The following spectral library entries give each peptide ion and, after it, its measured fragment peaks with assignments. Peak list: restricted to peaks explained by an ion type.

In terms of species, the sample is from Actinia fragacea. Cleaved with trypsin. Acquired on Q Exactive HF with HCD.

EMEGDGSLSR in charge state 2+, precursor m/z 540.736
102.06:49.1 a(1)
104.05:9.1 imm(M)
169.06:6.1 internal EG-H2O
173.06:5.1 internal GD
175.12:22.9 y(1)
187.07:7.2 internal EG
233.10:55.8 a(2)
243.08:29.0 b(2)-H2O
245.13:8.2 y(2)-NH3
261.09:17.4 b(2)
262.15:25.5 y(2)
284.09:14.5 internal EGD-H2O
302.10:5.6 internal EGD
372.12:9.0 b(3)-H2O
375.24:20.2 y(3)
462.27:18.0 y(4)
519.29:90.0 y(5)
634.32:24.6 y(6)
673.33:9.3 y(7)-H2O
691.34:100.0 y(7)
802.37:24.0 y(8)-H2O
820.38:81.1 y(8)
Certainty: high